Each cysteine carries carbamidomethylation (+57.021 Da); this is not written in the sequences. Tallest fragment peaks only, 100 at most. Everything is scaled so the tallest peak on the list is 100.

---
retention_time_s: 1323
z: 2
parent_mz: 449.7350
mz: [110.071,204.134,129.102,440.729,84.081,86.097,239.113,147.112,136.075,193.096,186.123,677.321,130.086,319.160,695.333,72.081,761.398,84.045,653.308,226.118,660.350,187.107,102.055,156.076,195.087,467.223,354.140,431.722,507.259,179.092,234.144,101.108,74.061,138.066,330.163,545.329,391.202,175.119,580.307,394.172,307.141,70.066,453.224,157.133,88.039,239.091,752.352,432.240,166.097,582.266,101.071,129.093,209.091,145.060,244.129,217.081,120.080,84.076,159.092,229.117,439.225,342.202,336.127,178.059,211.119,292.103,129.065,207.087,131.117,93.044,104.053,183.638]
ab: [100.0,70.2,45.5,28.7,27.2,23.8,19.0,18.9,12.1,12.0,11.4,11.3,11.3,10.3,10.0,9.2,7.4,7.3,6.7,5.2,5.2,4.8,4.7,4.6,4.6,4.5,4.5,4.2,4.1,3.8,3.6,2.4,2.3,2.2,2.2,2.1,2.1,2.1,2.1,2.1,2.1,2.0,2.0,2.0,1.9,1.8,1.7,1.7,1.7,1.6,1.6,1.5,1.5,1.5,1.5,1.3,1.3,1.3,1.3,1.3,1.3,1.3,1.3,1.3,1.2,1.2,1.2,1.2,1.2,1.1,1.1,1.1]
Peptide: HTDLLDGK
Assignment confidence: 0.99
Alternative assignments: none close
Modified residues: none | Calculated mass: 897.4556 Da | Precursor error: -0.2 ppm | Cleavages seen: 7 of 7 | Protein match: Histone-lysine N-methyltransferase 2B (KMT2B, Q9UMN6) | Position in protein: 1685-1692 | Order not shown by the fragments: none
Identified fragments: y1 at 147.112 | y2 at 204.134 | y3 at 319.160 | y4 at 432.240 | y5 at 545.329 | y6 at 660.350 | y7 at 761.398 | b2 at 239.113 | b3 at 354.140 | b4 at 467.223 | b5 at 580.307 | b6 at 695.333 | b7 at 752.352 | y1-18 at 129.102 | y1-17 at 130.086 | y2-18 at 186.123 | y2-17 at 187.107 | b3-18 at 336.127 | b6-18 at 677.321 | a2 at 211.119 | a4 at 439.225 | p-18^2+ at 440.729 | int(TD) at 217.081 | int(DL) at 229.117 | int(TDL) at 330.163 | int(DLL) at 342.202 | immonium T at 74.061 | immonium K-17 at 84.081 | immonium L/I at 86.097 | immonium D at 88.039 | immonium K at 101.108 | immonium H at 110.071

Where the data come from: The sample under study is from Homo sapiens. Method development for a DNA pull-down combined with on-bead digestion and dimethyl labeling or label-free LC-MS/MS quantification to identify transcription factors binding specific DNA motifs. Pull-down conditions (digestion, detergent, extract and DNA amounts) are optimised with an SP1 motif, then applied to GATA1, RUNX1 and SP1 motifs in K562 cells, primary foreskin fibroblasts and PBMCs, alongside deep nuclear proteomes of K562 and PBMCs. The sample: strain: K562; treatment: none (nuclear proteome); extract: nuclear extract, FASP digest; method: label-free, SAX fractionation; fraction: SAX pH 8. Enzymatic digestion was performed using trypsin. Which fragmentation method? HCD.